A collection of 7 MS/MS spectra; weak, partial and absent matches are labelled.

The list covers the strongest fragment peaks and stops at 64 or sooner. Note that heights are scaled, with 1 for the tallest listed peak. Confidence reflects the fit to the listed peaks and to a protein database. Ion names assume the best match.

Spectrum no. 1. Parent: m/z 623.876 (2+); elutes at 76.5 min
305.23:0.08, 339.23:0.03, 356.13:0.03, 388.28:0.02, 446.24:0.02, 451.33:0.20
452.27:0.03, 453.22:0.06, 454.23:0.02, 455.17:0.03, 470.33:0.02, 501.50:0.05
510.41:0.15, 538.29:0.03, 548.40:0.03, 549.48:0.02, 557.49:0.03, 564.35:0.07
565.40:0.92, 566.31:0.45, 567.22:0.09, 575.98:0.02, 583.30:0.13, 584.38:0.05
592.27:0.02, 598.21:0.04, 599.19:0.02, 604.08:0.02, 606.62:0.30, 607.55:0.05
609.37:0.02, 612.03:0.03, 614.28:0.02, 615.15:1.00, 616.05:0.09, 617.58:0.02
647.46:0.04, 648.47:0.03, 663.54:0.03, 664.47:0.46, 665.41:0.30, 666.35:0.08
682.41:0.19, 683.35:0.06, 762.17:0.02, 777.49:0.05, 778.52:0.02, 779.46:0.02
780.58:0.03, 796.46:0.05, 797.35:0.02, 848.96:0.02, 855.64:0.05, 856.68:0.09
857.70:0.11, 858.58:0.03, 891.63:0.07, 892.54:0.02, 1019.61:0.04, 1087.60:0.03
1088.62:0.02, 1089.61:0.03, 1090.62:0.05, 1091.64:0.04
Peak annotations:
- b3-17, 339.23
- b3, 356.13
- y1, 451.33
- b4-17, 453.22
- b4-17 13C, 454.23
- b4, 470.33
- y6^2, 510.41
- y2-17, 548.40
- y2-17 13C, 549.48
- y2, 565.40
- y2 13C, 566.31
- b5, 583.30
- b5 13C, 584.38
- parent-18^2, 615.15
- y3-17, 647.46
- y3, 664.47
- b6, 682.41
- b6 13C, 683.35
- y4, 777.49
- b7, 796.46
- b7 13C, 797.35
- y5, 891.63
- y5 13C, 892.54
- y6, 1019.61
Ranking:
- QVQNLVNK[TMTpro], 0.99

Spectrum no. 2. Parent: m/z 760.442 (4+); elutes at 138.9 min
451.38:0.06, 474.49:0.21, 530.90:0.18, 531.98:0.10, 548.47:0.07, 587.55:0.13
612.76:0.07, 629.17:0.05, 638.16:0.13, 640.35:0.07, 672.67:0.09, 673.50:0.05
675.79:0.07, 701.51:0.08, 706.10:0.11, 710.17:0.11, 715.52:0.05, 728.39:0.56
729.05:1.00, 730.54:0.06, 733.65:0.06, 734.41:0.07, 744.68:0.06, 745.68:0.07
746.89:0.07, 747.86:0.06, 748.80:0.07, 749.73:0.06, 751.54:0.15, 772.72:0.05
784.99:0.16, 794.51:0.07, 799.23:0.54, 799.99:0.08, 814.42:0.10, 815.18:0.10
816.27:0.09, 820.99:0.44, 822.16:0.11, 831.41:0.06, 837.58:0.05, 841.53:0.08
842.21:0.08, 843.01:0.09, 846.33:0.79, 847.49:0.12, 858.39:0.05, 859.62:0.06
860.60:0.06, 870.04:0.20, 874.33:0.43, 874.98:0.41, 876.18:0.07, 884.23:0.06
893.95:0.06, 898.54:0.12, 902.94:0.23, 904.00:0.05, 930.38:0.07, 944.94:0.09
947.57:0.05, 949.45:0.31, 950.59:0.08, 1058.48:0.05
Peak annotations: none
Ranking: no confident match

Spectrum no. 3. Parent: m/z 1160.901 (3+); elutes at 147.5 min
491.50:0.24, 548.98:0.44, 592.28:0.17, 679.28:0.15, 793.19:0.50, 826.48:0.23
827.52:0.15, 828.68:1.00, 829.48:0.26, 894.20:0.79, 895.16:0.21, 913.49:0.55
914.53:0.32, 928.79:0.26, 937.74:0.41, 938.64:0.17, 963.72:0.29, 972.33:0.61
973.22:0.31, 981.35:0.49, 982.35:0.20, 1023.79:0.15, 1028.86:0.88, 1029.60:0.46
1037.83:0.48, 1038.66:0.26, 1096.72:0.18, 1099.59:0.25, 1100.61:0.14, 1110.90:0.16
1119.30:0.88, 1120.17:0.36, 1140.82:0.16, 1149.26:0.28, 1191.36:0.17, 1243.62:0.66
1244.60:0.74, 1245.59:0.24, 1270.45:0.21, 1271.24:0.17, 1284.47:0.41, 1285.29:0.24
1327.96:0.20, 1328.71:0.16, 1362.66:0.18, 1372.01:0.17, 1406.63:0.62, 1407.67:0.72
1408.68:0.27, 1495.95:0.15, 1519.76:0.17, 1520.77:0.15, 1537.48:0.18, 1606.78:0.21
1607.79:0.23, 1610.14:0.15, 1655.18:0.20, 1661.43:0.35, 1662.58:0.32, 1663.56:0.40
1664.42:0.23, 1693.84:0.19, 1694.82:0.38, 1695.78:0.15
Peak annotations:
- b3^2 or y5, 491.50
- b4^2, 548.98
- y6, 592.28
- b6^2, 679.28
- y8, 826.48
- y8 13C, 827.52
- y9, 913.49
- y9 13C, 914.53
- b3-18, 963.72
- b12^2 or b3, 981.35
- b13^2, 1037.83
- b4, 1096.72
- y10, 1099.59
- y10 13C, 1100.61
- y21^2 or b14^2, 1119.30
- y12 or b5, 1243.62
- b17^2, 1284.47
- b18^2, 1327.96
- b19-18^2, 1362.66
- b19^2, 1372.01
- y13, 1406.63
- b21^2, 1495.95
- y14, 1519.76
- y14 13C, 1520.77
- b22-18^2, 1537.48
- y15, 1606.78
- y15 13C, 1607.79
- b24^2, 1610.14
- y16, 1693.84
Ranking:
- [TMTpro]-K[TMTpro]EDDFLNN[Deamidated]AMSSLYSGWSSFTTGASR, 0.40
- [TMTpro]-K[TMTpro]EDDFLN[Deamidated]NAMSSLYSGWSSFTTGASR, 0.25

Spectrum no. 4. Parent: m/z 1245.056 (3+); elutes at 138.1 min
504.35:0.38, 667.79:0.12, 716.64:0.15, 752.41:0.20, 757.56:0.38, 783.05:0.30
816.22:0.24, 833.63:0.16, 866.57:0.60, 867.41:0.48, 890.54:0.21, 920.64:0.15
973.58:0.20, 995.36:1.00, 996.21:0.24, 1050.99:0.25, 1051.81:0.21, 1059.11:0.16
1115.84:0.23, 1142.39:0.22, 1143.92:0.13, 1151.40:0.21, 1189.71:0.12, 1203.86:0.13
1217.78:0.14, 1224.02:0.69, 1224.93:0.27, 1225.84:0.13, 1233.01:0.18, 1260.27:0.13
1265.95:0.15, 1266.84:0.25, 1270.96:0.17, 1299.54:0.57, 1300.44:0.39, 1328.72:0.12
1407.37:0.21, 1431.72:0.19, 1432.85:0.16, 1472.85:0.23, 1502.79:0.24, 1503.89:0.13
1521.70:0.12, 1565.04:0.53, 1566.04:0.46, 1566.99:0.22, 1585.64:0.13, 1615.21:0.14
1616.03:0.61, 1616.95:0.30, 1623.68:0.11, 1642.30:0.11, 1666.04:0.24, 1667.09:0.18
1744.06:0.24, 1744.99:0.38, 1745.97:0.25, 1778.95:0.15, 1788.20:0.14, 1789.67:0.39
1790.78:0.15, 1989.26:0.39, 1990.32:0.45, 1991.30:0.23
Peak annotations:
- b2, 504.35
- b11^2, 716.64
- b5, 757.56
- y8^2, 783.05
- y9^2, 833.63
- y5, 920.64
- b7, 973.58
- y12^2, 995.36
- y13^2, 1059.11
- y14^2, 1115.84
- y15-18^2, 1142.39
- y15^2, 1151.40
- b11, 1431.72
- b11 13C, 1432.85
- b12, 1502.79
- b12 13C, 1503.89
- y8, 1565.04
- y8 13C, 1566.04
- y24^2, 1615.21
- b13, 1616.03
- b13 13C, 1616.95
- y9, 1666.04
- y9 13C, 1667.09
- b14, 1744.06
- y12, 1989.26
- y12 13C, 1990.32
Ranking:
- [TMTpro]-AQPGVSETEEVALQPLLTPK[TMTpro]DEVQLK[TMTpro] via the M+1 peak, 0.60
- [TMTpro]-AQPGVSETEEVALQ[Deamidated]PLLTPK[TMTpro]DEVQLK[TMTpro], 0.35

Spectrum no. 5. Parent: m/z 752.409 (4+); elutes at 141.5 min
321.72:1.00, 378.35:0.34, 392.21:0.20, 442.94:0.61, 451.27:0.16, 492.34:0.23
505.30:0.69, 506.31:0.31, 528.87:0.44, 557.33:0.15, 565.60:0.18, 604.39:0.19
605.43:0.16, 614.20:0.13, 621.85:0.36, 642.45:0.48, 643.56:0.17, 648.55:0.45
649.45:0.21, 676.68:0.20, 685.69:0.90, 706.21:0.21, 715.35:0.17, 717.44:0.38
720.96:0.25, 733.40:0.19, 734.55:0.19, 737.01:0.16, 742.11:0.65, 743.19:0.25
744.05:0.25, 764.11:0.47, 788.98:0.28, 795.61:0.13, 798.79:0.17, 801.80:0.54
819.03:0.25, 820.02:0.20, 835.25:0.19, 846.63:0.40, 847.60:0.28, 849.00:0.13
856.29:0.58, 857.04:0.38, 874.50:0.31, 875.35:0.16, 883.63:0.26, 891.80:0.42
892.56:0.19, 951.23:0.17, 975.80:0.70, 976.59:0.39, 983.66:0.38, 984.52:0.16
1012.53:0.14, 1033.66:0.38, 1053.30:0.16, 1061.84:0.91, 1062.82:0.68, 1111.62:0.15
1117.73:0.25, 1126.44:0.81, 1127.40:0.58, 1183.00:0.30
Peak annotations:
- b3^2, 321.72
- b4^2, 378.35
- b1, 392.21
- b5^2, 442.94
- y8^2, 492.34
- y4, 505.30
- y4 13C, 506.31
- b7^2, 528.87
- b8^2, 557.33
- y5, 604.39
- b9^2, 621.85
- b3, 642.45
- b3 13C, 643.56
- y11^2, 648.55
- y12^2, 706.21
- y6, 717.44
- b18^3, 764.11
- b19^3, 801.80
- y14^2, 819.03
- y7, 846.63
- b13^2, 856.29
- b14^2, 891.80
- y8, 983.66
- y8 13C, 984.52
- b16^2, 1012.53
- y18^2, 1033.66
- y9, 1111.62
- y20-18^2, 1117.73
- y20^2, 1126.44
- y21^2, 1183.00
Ranking:
- [TMTpro]-SIHLEGDGQ[Deamidated]QLLDALQHELVTTQR, 0.80
- [TMTpro]-SIHLEGDGQQ[Deamidated]LLDALQHELVTTQR, 0.15
- [TMTpro]-SIHLEGDGQQLLDALQHELVTTQR via the M+1 peak, 0.05

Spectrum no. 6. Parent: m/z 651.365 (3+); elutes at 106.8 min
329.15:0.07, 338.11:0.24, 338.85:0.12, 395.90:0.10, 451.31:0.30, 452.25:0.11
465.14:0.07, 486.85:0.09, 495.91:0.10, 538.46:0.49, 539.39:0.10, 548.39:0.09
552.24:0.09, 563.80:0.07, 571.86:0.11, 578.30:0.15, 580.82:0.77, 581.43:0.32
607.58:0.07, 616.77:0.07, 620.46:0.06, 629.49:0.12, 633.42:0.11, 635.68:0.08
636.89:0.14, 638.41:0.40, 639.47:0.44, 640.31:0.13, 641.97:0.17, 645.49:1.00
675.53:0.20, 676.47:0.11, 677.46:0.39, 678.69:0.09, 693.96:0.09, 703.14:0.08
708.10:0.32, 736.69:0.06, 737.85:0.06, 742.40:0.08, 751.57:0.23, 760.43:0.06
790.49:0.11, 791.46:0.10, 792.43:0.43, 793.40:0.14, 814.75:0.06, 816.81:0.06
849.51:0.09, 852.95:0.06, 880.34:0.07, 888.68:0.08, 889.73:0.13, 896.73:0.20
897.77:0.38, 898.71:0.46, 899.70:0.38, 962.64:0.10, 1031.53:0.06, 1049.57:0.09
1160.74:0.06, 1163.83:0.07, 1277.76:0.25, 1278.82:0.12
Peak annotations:
- y4^2, 395.90
- y1, 451.31
- y1 13C, 452.25
- b1, 465.14
- y6-18^2, 486.85
- y6^2, 495.91
- y2, 538.46
- y2 13C, 539.39
- y7^2, 552.24
- y8-18^2, 571.86
- b2, 578.30
- y8^2, 580.82
- y9-18^2, 629.49
- y9^2, 638.41
- b9^2, 639.47
- parent-18^3, 645.49
- y3, 675.53
- y3 13C, 676.47
- b3, 677.46
- b10^2, 708.10
- b11-18^2, 742.40
- b11^2, 751.57
- y4, 790.49
- b4, 792.43
- b4 13C, 793.40
- b5, 849.51
- b6, 962.64
- b7-18, 1031.53
- b7, 1049.57
- y8, 1160.74
- b9, 1277.76
- b9 13C, 1278.82
Ranking:
- [TMTpro]-C[Carbamidomethyl]LVN[Deamidated]GLSLDHSK[TMTpro], 0.99

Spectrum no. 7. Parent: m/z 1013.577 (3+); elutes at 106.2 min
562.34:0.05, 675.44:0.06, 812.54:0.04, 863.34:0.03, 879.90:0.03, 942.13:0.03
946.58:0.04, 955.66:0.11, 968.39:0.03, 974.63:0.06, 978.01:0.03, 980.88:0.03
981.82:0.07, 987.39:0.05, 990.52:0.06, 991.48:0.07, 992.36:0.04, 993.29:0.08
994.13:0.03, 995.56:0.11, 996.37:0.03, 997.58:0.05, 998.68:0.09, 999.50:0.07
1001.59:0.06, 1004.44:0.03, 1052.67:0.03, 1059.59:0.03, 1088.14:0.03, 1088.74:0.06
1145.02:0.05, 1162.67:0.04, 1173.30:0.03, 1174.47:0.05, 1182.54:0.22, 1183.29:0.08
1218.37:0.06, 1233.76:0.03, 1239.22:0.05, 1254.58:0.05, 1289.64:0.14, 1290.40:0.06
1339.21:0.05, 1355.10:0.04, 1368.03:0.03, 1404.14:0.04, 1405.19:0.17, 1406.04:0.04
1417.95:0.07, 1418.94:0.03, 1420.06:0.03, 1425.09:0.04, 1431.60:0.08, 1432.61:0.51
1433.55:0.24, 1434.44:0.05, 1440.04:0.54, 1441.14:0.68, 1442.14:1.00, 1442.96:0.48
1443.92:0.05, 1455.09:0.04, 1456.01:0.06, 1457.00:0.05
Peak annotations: none
Ranking: unknown

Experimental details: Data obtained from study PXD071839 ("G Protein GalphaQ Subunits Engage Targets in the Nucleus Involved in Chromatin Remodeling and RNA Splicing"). This sample is of Homo sapiens origin. Recorded for this sample: strain: HEK293A; material: cells; extract: streptavidin pulldown of biotinylated proteins; multiplexed conditions: Galphaq(Q209L)-TurboID, Galphaq(wild type)-TurboID, TurboID-CaaX control. Digest: trypsin. Fragment spectra were generated by CID and measured on Orbitrap Fusion. Low-resolution MS/MS; allow 0.5 m/z on fragment masses.